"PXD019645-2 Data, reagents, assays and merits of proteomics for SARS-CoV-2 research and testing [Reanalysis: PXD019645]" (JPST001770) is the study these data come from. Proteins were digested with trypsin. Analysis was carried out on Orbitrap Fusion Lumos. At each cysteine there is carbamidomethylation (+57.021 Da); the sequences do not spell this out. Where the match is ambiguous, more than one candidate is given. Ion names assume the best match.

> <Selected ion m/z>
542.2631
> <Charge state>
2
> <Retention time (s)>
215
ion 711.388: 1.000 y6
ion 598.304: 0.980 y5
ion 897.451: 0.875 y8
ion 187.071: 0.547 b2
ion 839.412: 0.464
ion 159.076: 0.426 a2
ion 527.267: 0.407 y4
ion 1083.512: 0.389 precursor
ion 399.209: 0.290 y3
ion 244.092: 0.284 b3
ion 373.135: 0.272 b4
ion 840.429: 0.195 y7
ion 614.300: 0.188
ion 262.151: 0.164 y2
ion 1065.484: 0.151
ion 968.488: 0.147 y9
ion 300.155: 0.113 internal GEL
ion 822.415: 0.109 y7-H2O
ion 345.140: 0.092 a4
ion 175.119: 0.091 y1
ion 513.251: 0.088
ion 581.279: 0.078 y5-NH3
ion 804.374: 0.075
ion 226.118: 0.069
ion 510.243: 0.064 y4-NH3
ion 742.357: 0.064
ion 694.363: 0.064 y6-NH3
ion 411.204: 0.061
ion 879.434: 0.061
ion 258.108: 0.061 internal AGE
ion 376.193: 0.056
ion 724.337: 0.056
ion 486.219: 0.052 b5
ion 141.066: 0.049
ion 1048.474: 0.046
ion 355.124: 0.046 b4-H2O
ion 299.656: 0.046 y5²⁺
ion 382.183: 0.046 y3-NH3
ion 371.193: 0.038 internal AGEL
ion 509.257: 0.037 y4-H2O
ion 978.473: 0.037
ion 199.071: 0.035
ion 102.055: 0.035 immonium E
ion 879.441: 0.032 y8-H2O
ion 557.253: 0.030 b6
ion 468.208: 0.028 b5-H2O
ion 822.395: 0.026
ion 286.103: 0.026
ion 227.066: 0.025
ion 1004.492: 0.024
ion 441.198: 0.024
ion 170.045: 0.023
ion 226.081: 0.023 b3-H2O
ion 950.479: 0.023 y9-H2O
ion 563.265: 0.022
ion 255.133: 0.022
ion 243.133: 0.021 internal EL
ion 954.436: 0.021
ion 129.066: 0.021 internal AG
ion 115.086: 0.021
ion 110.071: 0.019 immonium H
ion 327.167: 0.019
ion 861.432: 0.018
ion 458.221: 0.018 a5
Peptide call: DAGELAQHSR, probability 0.99
Theoretical neutral mass: 1082.5105 Da; Stretches of unproven order: none